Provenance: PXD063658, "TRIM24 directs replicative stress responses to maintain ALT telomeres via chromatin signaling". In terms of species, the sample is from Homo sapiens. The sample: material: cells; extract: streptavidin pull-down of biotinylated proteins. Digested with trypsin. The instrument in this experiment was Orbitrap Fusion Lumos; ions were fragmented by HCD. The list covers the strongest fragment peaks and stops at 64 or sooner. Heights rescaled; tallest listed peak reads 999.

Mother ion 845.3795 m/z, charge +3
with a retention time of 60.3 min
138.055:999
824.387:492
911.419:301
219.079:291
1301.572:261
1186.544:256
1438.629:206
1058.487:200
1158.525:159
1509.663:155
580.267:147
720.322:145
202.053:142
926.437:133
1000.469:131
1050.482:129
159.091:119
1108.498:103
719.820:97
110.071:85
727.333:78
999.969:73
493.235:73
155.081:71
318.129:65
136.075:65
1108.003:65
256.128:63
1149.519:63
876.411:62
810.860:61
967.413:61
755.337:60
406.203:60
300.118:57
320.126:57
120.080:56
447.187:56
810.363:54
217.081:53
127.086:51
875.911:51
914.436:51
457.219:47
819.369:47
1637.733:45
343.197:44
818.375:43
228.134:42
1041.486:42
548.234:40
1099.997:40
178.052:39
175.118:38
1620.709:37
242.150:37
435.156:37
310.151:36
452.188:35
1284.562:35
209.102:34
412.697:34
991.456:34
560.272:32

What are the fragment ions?
110.071 = imm. H | 120.080 = imm. F | 155.081 = b2-64 | 175.118 = y1 | 209.102 = int AH | 217.081 = int TD | 219.079 = b2 | 242.150 = int LQ | 256.128 = b3-64 | 300.118 = int TDT-18 | 318.129 = int TDT | 320.126 = b3 | 343.197 = int TLQ | 406.203 = y4 | 412.697 = y8(2+) | 435.156 = b4 | 452.188 = int QAHD | 493.235 = y5 | 580.267 = y6 | 719.820 = y13(2+) | 720.322 = b7-64 | 727.333 = y7 | 755.337 = y14(2+) | 810.363 = y15-18(2+) | 810.860 = y15-17(2+) | 819.369 = y15(2+) | 824.387 = y8 | 875.911 = y16(2+) | 876.411 = y16(2+) iso1 | 911.419 = y9 | 926.437 = y17(2+) | 991.456 = y18-17(2+) | 999.969 = y18(2+) | 1000.469 = y18(2+) iso1 | 1041.486 = y19-18(2+) | 1050.482 = y19(2+) | 1058.487 = y10 | 1108.003 = y20(2+) | 1108.498 = y20(2+) iso1 | 1149.519 = y21-18(2+) | 1158.525 = y21(2+) | 1186.544 = y11 | 1301.572 = y12 | 1438.629 = y13 | 1509.663 = y14 | 1620.709 = y15-17 | 1637.733 = y15

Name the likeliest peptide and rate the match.
#1 AM[+15.9949]TDTFTLQAHDQFSPFSSSSGR: confident, 99%

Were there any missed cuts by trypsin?
It has none.

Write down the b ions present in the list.
b2, b3 and b4.

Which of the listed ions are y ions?
y1, y4, y5, y6, y7, y8, y9, y10, y11, y12, y13, y14, y15, y16, y17, y18, y19, y20 and y21.

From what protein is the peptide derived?
Methylcrotonoyl-CoA carboxylase subunit alpha, mitochondrial (MCCC1, Q96RQ3), residues 521 to 543.